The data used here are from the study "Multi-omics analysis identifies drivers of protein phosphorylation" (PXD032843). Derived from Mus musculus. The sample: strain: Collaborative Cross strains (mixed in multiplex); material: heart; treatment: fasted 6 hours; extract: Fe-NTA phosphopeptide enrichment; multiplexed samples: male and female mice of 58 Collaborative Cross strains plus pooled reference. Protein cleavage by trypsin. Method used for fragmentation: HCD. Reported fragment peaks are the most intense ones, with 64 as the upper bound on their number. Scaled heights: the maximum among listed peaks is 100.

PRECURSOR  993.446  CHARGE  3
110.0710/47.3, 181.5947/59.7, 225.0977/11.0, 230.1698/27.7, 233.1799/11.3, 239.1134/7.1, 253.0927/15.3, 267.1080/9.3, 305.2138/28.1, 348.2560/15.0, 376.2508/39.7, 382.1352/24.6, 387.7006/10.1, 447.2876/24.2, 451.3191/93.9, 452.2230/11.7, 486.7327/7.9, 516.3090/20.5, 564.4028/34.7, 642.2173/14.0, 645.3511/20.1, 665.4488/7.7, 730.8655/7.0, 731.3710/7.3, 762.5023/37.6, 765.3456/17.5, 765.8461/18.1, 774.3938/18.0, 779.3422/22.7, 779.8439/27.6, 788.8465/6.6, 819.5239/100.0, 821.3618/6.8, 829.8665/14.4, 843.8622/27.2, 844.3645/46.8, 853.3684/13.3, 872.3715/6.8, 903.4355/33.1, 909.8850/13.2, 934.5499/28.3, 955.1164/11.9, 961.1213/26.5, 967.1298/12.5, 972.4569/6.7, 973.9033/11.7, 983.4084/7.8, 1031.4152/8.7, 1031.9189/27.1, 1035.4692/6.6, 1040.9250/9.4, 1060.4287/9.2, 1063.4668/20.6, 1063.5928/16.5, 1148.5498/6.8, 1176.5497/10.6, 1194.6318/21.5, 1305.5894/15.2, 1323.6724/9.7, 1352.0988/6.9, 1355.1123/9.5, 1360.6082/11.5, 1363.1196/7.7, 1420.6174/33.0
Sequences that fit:
- [+304.2071]-AAS[+79.9663]EEEC[+57.0215]LEDHEMEDGPTLK[+304.2071] 0.99
Formula: C108[13C]14H195N26[15N]4O49PS2
Theoretical neutral mass: 2977.3219 Da
Explained intensity: 70%
Cleavages seen: 13 of 19
Protein's organism: Mus musculus
Residues the ladder does not order: S3-E5, E6-D10
Annotation: y1 (451.32), y2 (564.40), y3 (665.45), y4 (762.50), y5 (819.52), y6 (934.55), y7 (1063.59), y8 (1194.63), y9 (1323.67), y10++ (730.87), b1 (376.25), b2 (447.29), b5 (872.37), b3-H3PO4 (516.31), b4-H3PO4 (645.35), b5-H3PO4 (774.39), b6-H3PO4 (903.44), b6-H2O (983.41), b7-H3PO4 (1063.47), b8-H3PO4 (1176.55), b9-H3PO4 (1305.59), b10-H3PO4 (1420.62), b11-H3PO4++ (779.34), b12-H3PO4++ (843.86), b14-H3PO4++ (973.90), b15-H3PO4++ (1031.42), a1 (348.26), internal DH-CO (225.10), internal HE-CO (239.11), internal DH (253.09), internal HE (267.11), internal EDH (382.14), immonium H (110.07), tag ion (305.21), y10++ iso1 (731.37), b11-H3PO4++ iso1 (779.84), b12-H3PO4++ iso1 (844.36)